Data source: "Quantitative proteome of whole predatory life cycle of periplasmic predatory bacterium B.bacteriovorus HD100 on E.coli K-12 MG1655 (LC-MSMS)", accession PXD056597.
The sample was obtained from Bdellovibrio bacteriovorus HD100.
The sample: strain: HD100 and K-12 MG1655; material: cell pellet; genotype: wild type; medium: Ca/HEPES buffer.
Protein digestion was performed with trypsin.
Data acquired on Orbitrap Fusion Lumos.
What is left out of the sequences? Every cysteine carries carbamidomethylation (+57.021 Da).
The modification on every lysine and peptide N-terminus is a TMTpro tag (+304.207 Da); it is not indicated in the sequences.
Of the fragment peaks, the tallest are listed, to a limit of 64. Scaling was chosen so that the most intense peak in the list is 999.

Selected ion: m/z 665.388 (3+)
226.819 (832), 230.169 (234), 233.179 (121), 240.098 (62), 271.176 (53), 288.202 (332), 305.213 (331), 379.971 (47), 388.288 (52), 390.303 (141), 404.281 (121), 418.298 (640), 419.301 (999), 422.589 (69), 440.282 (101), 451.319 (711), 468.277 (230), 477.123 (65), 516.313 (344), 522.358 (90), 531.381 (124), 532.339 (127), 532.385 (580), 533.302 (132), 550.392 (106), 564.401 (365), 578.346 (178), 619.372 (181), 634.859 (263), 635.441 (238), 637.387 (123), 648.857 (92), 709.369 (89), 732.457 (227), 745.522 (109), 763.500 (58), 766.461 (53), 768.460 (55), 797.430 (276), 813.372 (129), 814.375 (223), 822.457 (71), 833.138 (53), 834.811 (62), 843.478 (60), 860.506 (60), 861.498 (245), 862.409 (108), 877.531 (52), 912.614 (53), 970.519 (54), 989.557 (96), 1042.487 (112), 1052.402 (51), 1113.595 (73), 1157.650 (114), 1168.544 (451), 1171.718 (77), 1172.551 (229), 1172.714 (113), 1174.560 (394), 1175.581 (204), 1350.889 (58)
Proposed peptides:
1. VQSLEQQNQALK	99%
PTMs: only the fixed ones
Chemical formula: C74[13C]14H150N20[15N]4O27
Calculated mass: 1993.1453 Da
Explained intensity: 24%
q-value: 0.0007
Observed mass: 1993.142 Da
Residues the ladder does not order: none
Fragment ions:
226.819 832 unassigned
230.169 234 unassigned
233.179 121 unassigned
240.098 62 unassigned
271.176 53 unassigned
288.202 332 unassigned
305.213 331 whole tag
379.971 47 unassigned
388.288 52 unassigned
390.303 141 unassigned
404.281 121 b1
418.298 640 unassigned
419.301 999 unassigned
422.589 69 unassigned
440.282 101 unassigned
451.319 711 y1
468.277 230 unassigned
477.123 65 unassigned
516.313 344 unassigned
522.358 90 unassigned
531.381 124 unassigned
532.339 127 b2
532.385 580 unassigned
533.302 132 unassigned
550.392 106 unassigned
564.401 365 y2
578.346 178 unassigned
619.372 181 b3
634.859 263 unassigned
635.441 238 y3
637.387 123 unassigned
648.857 92 unassigned
709.369 89 unassigned
732.457 227 b4
745.522 109 unassigned
763.500 58 y4
766.461 53 unassigned
768.460 55 unassigned
797.430 276 unassigned
813.372 129 unassigned
814.375 223 unassigned
822.457 71 unassigned
833.138 53 unassigned
834.811 62 unassigned
843.478 60 b5-H2O
860.506 60 y5-NH3
861.498 245 b5
862.409 108 unassigned
877.531 52 y5
912.614 53 unassigned
970.519 54 unassigned
989.557 96 b6
1042.487 112 unassigned
1052.402 51 unassigned
1113.595 73 unassigned
1157.650 114 unassigned
1168.544 451 unassigned
1171.718 77 unassigned
1172.551 229 unassigned
1172.714 113 unassigned
1174.560 394 unassigned
1175.581 204 unassigned
1350.889 58 unassigned